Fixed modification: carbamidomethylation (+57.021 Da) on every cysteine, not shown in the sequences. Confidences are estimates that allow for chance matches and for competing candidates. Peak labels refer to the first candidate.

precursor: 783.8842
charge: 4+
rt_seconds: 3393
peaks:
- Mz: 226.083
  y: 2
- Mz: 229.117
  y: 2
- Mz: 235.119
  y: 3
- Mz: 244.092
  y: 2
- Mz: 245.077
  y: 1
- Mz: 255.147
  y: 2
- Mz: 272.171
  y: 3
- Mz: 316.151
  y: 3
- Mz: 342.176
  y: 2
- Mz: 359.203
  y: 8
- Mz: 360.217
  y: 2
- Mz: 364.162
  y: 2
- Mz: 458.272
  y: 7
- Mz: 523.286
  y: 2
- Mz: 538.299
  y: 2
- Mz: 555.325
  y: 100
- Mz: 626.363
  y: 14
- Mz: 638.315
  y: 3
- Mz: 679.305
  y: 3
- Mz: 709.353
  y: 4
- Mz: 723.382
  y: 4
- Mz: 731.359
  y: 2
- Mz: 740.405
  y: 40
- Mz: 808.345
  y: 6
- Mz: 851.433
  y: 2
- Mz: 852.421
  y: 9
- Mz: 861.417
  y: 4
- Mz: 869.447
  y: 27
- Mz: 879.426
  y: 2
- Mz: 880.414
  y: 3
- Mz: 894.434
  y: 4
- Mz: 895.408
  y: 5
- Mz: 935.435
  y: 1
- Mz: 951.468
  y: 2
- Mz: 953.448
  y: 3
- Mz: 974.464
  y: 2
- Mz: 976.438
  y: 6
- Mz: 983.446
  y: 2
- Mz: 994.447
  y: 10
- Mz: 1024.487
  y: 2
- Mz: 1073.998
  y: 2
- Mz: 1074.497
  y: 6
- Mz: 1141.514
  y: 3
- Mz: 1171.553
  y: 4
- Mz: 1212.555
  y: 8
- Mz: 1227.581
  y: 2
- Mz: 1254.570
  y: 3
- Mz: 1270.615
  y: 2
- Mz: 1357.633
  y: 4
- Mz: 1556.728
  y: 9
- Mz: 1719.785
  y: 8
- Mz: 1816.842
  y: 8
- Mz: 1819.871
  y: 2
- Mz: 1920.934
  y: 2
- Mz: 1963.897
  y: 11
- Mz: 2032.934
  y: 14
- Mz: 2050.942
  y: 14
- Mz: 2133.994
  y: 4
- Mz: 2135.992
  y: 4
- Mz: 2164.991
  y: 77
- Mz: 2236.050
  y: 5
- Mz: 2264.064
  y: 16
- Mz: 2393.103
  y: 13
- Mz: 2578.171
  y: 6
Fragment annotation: y_2+ +PR = 272.171 | y_3+ +S = 359.203 | y_4+ +V = 458.272 | y_5+ +P = 555.325 | y_6+ +A = 626.363 | y_7+ +N = 740.405 | y_8+ +E = 869.447 | y_17+ = 1920.934 | b_3+ +SLD = 316.151 | b_6+ +EPH = 679.305 | b_7+ +E = 808.345 | b_9+ +SV = 994.447 | b_10+ +F = 1141.514 | b_11+ +A = 1212.555 | b_14+ +STR = 1556.728 | b_16+ +PY = 1816.842 | b_17+ +F = 1963.897 | b_18+ +S = 2050.942 | b_19+ +N = 2164.991 | b_20+ +V = 2264.064 | b_21+ +E = 2393.103 | b_23+ +NA = 2578.171 | y_2-NH3+ = 255.147 | y_3-NH3+ = 342.176 | y_5-NH3+ = 538.299 | y_7-NH3+ = 723.382 | y_8-H2O+ = 851.433 | y_8-NH3+ = 852.421 | y_13-H2O++ = 731.359 | b_9-H2O+ = 976.438 | b_18-H2O+ = 2032.934 | b_19-H2O++ = 1073.998 | b_19-NH3++ = 1074.497 | internal EN-H2O = 226.083 | internal LD = 229.117 | internal PH = 235.119 | internal EN = 244.092 | internal DE = 245.077 | internal EPH = 364.162
Suggested sequence: SLDEPHESVFASTRPYFSNVENAPVSPR
Probability: 99%
Modified residues: none | Formula: C138H206N38O46 | Monoisotopic mass: 3131.4948 Da | Precursor error: +4.1 ppm | Cleavages seen: 18 of 27 | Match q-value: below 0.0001 | Protein's organism: Sordaria macrospora | Observed mass: 3131.508 Da | Residues whose order the peaks leave open: S1-D3, E4-H6, S8-V9, S12-R14, P15-Y16, P27-R28

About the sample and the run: Organism(s): Sordaria macrospora. The sample: strain: R19027 (wild type); genotype: wild type; genome: PRJNA391581; material: mycelium; time: 7 days; medium: BMM liquid medium; method: trypsin digestion, pH 8. Enzyme used for proteolysis: trypsin.